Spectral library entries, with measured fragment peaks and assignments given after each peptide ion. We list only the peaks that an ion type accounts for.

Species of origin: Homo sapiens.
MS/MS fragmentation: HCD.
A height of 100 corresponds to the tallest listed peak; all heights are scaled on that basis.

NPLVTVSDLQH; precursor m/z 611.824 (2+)
110.071[21.30] <imm. H>
156.076[58.64] <y1>
173.128[5.81] <internal VT-CO>
183.149[16.33] <internal PL-CO>
184.108[11.49] <a2>
185.164[8.70] <internal LV-CO>
195.076[17.08] <b2-NH3>
201.123[8.40] <internal VT>
211.144[21.97] <internal PL>
212.102[46.85] <b2>
213.159[5.04] <internal LV>
242.149[5.34] <internal LQ>
266.124[11.43] <y2-H2O>
267.107[20.87] <y2-NH3>
284.134[17.76] <y2>
297.191[10.72] <a3>
307.176[22.78] <b3-H2O>
308.159[57.96] <b3-NH3>
310.211[10.17] <internal PLV>
316.150[6.26] <internal SDL>
325.186[93.75] <b3>
396.259[5.60] <a4>
397.217[17.33] <y3>
403.182[6.92] <internal TVSD>
407.229[13.12] <b4-NH3>
424.254[19.03] <b4>
444.209[5.66] <internal SDLQ>
507.293[9.01] <b5-H2O>
508.280[5.61] <b5-NH3>
512.244[11.49] <y4>
554.801[6.54] <y10++>
599.277[48.32] <y5>
606.362[5.06] <b6-H2O>
698.345[33.69] <y6>
781.385[8.47] <y7-H2O>
782.369[7.90] <y7-NH3>
799.392[100.00] <y7>
880.448[5.78] <y8-H2O>
898.460[60.01] <y8>
1011.543[16.24] <y9>
Confidence: secure, 99%

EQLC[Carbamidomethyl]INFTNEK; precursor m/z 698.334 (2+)
102.055[24.66] <a1>
129.102[8.54] <y1-H2O>
130.086[5.73] <y1-NH3>
133.043[32.62] <imm. C(cam)>
147.113[11.51] <y1>
216.097[6.51] <internal TN>
228.134[5.38] <internal IN>
230.113[4.94] <a2>
234.123[6.35] <internal NF-CO>
240.097[100.00] <b2-H2O>
241.081[18.10] <b2-NH3>
244.092[5.86] <internal NE>
246.127[28.98] <internal LC[Carbamidomethyl]-CO>
258.108[69.63] <b2>
258.145[10.47] <y2-H2O>
262.118[11.51] <internal NF>
274.122[37.99] <internal LC[Carbamidomethyl]>
276.155[13.68] <y2>
345.154[8.88] <internal NFT-H2O>
353.182[42.60] <b3-H2O>
363.166[6.89] <internal NFT>
371.192[8.59] <b3>
373.171[16.89] <y3-NH3>
375.202[4.47] <internal INF>
388.164[19.21] <internal C[Carbamidomethyl]IN>
390.198[37.43] <y3>
474.218[8.89] <y4-NH3>
491.245[47.85] <y4>
513.212[5.42] <b4-H2O>
535.233[6.53] <internal C[Carbamidomethyl]INF>
620.303[5.77] <y5-H2O>
638.314[39.79] <y5>
734.346[4.89] <y6-H2O>
735.330[16.78] <y6-NH3>
752.357[75.10] <y6>
848.417[6.14] <y7-NH3>
865.442[50.93] <y7>
1008.445[9.70] <y8-NH3>
1025.472[53.22] <y8>
1121.527[4.42] <y9-NH3>
1138.554[30.93] <y9>
Confidence: secure, 99%

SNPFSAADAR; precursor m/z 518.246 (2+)
174.088[1.93] <a2>
185.056[5.47] <b2-NH3>
202.082[17.65] <b2>
217.134[11.24] <internal PF-CO>
245.129[6.80] <internal PF>
246.156[16.26] <y2>
282.108[2.00] <b3-NH3>
332.162[2.42] <internal PFS>
361.183[2.37] <y3>
408.705[7.50] <y8-H2O++>
417.709[100.00] <y8++>
429.175[1.89] <b4-NH3>
432.220[6.63] <y4>
503.257[7.51] <y5>
509.733[2.66] <precursor-NH3++>
589.262[6.46] <internal PFSAAD>
590.290[30.18] <y6>
737.359[10.75] <y7>
834.412[39.65] <y8>
Confidence: secure, 99%